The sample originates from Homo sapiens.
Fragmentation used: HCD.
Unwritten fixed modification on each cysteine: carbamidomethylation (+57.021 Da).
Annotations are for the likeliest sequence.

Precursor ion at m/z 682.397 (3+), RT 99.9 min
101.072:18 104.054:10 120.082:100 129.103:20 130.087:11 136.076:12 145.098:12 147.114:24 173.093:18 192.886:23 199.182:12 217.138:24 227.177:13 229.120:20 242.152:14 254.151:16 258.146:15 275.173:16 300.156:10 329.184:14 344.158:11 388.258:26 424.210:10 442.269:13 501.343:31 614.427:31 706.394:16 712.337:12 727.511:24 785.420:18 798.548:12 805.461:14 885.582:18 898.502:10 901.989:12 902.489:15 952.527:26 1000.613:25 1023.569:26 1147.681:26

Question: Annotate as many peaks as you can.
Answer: y1 +K = 147.114; y2 +Q = 275.173; y3 +L = 388.258; y4 +L = 501.343; y5 +L = 614.427; y6 +L = 727.511; y7 +A = 798.548; y8 +S = 885.582; y9 +D = 1000.613; y10 +F = 1147.681; b2 +AT = 173.093; b4 +VG = 329.184; b5 +L = 442.269; b8 +SQQ = 785.420; b9 +L = 898.502; y1-H2O = 129.103; y1-NH3 = 130.087; y2-NH3 = 258.146; b3-H2O = 254.151; a2 = 145.098; internal-LL-CO = 199.182; internal-LL = 227.177; internal-QL = 242.152; internal-SQQ = 344.158; Q immonium = 101.072; F immonium = 120.082

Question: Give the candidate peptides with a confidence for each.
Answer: ATVGLSQQLFDSALLLLQK (almost certain)

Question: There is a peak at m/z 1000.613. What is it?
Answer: m/z 1000.613 corresponds to y9, i.e. the last 9 residues (DSALLLLQK), charge 1+.

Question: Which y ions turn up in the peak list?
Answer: y1, y2, y3, y4, y5, y6, y7, y8, y9 and y10.

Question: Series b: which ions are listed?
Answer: b2, b4, b5, b8 and b9.